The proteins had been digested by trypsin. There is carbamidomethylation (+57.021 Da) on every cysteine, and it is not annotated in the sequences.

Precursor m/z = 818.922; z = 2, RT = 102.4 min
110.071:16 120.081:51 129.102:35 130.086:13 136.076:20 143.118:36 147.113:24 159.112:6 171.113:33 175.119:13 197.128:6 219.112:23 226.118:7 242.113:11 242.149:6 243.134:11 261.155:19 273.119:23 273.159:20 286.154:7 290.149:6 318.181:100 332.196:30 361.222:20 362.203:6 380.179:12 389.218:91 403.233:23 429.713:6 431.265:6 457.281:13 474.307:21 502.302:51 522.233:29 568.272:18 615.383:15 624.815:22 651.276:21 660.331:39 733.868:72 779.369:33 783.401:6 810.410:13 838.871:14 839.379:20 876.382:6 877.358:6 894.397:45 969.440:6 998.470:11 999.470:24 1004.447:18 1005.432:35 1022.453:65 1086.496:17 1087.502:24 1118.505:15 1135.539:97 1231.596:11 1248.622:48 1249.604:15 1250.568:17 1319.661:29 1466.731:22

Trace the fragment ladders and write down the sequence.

Precursor (2+) at m/z 818.922: neutral mass 1635.829 Da.

y ladder from the C-terminus, baseline water + proton = 19.018:
y1 147.113: +128.095 = K
y2 261.155: +114.042 = N
y3 362.203: +101.048 = T
y4 522.233: +160.030 = C(+57.02)
y5 651.276: +129.043 = E
y6 779.369: +128.093 = K
y7 894.397: +115.028 = D
y8 1022.453: +128.056 = Q
y9 1135.539: +113.086 = L/I
y10 1248.622: +113.083 = L/I
y11 1319.661: +71.039 = A
y12 1466.731: +147.070 = F
Whole peptide (MH+) minus the last y ion: 170.11 = a gap consistent with A + V, or G + L/I

b ladder, starting at 1.007 for a proton, read from the N-terminus:
b2 171.113: +170.106 = a gap consistent with A + V, or G + L/I
b3 318.181: +147.068 = F
b4 389.218: +71.037 = A
b5 502.302: +113.084 = L/I
b6 615.383: +113.081 = L/I

Result: <gap 170.106>FALLQDKECTNK, incomplete where a mass is shown. Each L may be isoleucine.

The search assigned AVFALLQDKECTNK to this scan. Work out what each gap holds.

The gap of 170.106 is AV, calculated 170.106.
Calculated mass 1635.829 Da; observed 1635.829 Da.

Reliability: 99%
Peak identities:
- y1 +K, 147.11
- y2 +N, 261.16
- y3 +T, 362.20
- y4 +C, 522.23
- y5 +E, 651.28
- y6 +K, 779.37
- y7 +D, 894.40
- y8 +Q, 1022.45
- y9 +L, 1135.54
- y9++, 568.27
- y10 +L, 1248.62
- y10++, 624.82
- y11 +A, 1319.66
- y11++, 660.33
- y12 +F, 1466.73
- y12++, 733.87
- y13++ +V, 783.40
- b2 +AV, 171.11
- b3 +F, 318.18
- b4 +A, 389.22
- b5 +L, 502.30
- b6 +L, 615.38
- y1-H2O, 129.10
- y1-NH3, 130.09
- y7-H2O, 876.38
- y8-H2O, 1004.45
- y8-NH3, 1005.43
- y9-NH3, 1118.51
- y10-NH3, 1231.60
- a2, 143.12
- a4, 361.22
- a5, 474.31
- parent-NH3++, 810.41
- internal FA, 219.11
- internal LQ, 242.15
- internal FAL, 332.20
- internal VFAL, 431.27
- Imm-F, 120.08